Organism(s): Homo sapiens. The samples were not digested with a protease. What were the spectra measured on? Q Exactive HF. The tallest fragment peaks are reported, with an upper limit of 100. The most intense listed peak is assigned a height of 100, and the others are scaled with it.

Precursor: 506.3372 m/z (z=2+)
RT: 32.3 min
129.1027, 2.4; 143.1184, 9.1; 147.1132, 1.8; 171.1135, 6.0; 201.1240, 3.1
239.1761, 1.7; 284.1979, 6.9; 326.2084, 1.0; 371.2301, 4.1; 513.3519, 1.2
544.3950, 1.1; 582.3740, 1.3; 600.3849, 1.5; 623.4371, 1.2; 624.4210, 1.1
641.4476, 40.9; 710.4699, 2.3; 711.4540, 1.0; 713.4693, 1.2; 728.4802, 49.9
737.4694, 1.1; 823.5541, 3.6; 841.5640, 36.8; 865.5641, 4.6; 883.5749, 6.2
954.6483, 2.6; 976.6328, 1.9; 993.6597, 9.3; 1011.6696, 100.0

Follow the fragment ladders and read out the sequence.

Given a precursor m/z of 506.3372 and a charge of 2+, the neutral mass equals 1010.660 Da.

y ladder (C-terminus first), start = water + proton (19.018):
y1 147.1132: +128.0954 = K
y 544.3950: +397.2818 = residues left unassigned
y 641.4476: +97.0526 = P
y 728.4802: +87.0326 = S
y 841.5640: +113.0838 = L/I
y 954.6483: +113.0843 = L/I
Step from the final y ion to the whole peptide (MH+): 57.02 = G

Reading the b ions from the N-terminus, with a proton (1.007) as the start:
b2 171.1135: +170.1062 = possibly A + V, or G + L/I
b3 284.1979: +113.0844 = L/I
b4 371.2301: +87.0322 = S
b 737.4694: +366.2393 = residues left unassigned
b 865.5641: +128.0947 = K
Delta (MH+ - H2O - last b): 128.09 = K

b 737.4694 plus y 544.3950 differs from the neutral mass plus two protons by 269.19 = possibly L/I + R

The steps fix GLLSP{269.19}KK, where a mass stands for residues that they leave open. Mass does not tell L from I, so L stands for either.

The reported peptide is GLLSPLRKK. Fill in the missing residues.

269.19: LR, 269.185 by calculation
Peptide mass: 1010.660 Da (calculated).

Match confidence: very strong
Explained peaks:
- precursor, 1011.67
- y6, 728.48
- y5, 641.45
- y7, 841.56
- a2, 143.12
- b3, 284.20
- b2, 171.11
- b8, 865.56
- b4, 371.23
- y7-H2O, 823.55
- internal LS, 201.12
- y8, 954.65
- y1-H2O, 129.10
- y6-H2O, 710.47
- y1, 147.11
- y4, 544.40
- y5-NH3, 624.42
- b7, 737.47
- y6-NH3, 711.45